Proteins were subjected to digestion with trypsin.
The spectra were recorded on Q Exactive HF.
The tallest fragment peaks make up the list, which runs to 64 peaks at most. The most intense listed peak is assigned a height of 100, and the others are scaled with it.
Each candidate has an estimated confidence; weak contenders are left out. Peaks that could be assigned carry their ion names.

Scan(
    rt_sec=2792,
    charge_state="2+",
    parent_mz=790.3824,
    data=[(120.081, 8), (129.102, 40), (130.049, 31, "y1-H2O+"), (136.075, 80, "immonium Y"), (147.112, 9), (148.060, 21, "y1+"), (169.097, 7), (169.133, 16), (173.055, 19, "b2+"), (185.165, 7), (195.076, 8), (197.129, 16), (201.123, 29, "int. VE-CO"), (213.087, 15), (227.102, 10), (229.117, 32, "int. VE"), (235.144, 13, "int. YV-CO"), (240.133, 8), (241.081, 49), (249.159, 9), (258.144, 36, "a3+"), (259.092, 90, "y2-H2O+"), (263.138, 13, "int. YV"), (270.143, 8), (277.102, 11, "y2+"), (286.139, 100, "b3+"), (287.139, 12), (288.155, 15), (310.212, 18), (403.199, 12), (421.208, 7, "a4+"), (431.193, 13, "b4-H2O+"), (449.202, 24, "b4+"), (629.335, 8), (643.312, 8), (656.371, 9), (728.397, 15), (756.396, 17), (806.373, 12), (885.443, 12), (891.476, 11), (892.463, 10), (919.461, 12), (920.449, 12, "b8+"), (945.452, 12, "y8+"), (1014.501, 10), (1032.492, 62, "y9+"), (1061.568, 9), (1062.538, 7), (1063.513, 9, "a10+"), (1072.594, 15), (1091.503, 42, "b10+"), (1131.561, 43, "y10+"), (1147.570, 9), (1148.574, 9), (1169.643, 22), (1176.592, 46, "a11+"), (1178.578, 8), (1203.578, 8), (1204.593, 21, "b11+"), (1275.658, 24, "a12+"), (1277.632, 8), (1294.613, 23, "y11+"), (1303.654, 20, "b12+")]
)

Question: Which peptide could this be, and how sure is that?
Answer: {"DGLYVSERGNIVEE": "confident"}

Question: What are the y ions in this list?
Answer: y1, y2, y8, y9, y10 and y11.

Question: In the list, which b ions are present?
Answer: b2, b3, b4, b8, b10, b11 and b12.

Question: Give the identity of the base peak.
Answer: The signal at m/z 286.139 is annotated b3+: the first 3 residues (DGL), charge 1+.